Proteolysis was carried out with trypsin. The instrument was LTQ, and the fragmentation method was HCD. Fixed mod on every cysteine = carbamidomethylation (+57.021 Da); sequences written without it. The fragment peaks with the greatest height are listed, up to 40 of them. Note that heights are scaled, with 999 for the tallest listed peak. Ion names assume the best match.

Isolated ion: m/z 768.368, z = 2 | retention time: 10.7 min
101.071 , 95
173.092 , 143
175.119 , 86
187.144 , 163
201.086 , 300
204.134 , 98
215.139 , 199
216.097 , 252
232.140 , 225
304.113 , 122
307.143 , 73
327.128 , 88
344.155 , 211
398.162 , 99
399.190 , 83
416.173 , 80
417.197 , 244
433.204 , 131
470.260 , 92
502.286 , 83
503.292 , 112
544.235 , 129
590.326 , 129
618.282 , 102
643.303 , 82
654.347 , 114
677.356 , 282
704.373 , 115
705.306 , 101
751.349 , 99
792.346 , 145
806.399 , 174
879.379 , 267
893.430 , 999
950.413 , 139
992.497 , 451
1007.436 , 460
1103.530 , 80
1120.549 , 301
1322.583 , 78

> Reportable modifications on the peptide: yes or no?
The answer is no.

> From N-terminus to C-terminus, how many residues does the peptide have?
Number of residues: 15.

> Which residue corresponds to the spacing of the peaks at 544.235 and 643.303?
The two peaks differ by 99.068; this matches valine (V), residue mass 99.068.

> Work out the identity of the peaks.
y1	175.119
y2	232.140
y5	503.292
y6	590.326
y7	677.356
y8	806.399
y9	893.430
y10	992.497
y11	1120.549
b2	201.086
b4	416.173
b5	544.235
b6	643.303
y11-NH3	1103.530
b4-H2O	398.162
a2	173.092
TI-CO internal	187.144
TI internal	215.139
SQ internal	216.097
SES internal	304.113
SQQ internal	344.155
Q immonium	101.071

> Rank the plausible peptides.
AESQQVSESSGTIGR (0.99)